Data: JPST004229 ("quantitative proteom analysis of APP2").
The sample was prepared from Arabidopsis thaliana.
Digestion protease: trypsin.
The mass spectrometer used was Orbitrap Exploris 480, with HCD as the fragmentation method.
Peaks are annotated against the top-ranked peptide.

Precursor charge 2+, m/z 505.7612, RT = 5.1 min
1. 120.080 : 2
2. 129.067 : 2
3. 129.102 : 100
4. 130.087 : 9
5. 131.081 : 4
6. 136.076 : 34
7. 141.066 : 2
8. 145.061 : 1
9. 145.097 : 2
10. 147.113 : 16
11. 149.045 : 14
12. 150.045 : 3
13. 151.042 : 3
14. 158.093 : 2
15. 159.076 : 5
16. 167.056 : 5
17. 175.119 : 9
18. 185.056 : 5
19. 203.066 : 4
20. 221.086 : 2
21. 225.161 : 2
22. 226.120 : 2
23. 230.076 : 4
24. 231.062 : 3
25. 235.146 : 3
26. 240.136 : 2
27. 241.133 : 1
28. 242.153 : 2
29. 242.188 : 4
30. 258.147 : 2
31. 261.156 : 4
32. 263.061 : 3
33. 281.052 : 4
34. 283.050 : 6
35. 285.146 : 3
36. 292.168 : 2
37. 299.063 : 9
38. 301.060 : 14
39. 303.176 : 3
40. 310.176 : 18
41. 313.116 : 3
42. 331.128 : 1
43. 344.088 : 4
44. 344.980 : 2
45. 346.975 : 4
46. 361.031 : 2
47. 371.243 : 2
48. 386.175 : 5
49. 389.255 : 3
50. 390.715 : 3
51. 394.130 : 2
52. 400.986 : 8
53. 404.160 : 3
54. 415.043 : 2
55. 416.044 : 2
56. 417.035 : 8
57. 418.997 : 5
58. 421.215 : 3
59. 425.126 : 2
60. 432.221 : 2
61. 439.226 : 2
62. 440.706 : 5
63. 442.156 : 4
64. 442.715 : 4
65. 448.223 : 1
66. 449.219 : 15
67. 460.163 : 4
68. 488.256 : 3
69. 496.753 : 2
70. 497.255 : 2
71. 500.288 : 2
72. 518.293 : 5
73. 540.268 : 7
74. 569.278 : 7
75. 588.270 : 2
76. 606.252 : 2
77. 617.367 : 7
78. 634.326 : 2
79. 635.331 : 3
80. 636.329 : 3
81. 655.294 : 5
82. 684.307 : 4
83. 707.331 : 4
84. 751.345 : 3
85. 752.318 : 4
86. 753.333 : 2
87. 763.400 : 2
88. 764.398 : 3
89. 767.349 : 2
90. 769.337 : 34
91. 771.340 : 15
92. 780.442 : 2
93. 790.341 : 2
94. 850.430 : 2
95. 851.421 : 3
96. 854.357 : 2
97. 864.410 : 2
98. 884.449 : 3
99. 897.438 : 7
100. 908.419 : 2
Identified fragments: 147.113 y1 +K, 310.176 y2 +Y, 540.268 y4 +TE, 655.294 y5 +D, 769.337 y6 +N, 897.438 y7 +K, 449.219 y7 2+, 242.188 b2 +LK, 864.410 b7, 129.102 y1-H2O, 130.087 y1-NH3, 292.168 y2-H2O, 752.318 y6-NH3, 440.706 y7-NH3 2+, 225.161 b2-NH3, 496.753 precursor-H2O 2+, 313.116 int(NDT-H2O), 331.128 int(NDT), 136.076 imm Y, 497.255 precursor-H2O 2+ M+1
Best hit: LKNDTEYK (firm)
Error: -0.2 ppm
Explained intensity: 48%
Bonds covered: 6 of 7
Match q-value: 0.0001
From protein: Small ribosomal subunit protein eS7y (RPS7B, Q9M885)
Location: 159-166
Taxon: Arabidopsis thaliana
Residues the ladder does not order: T5-E6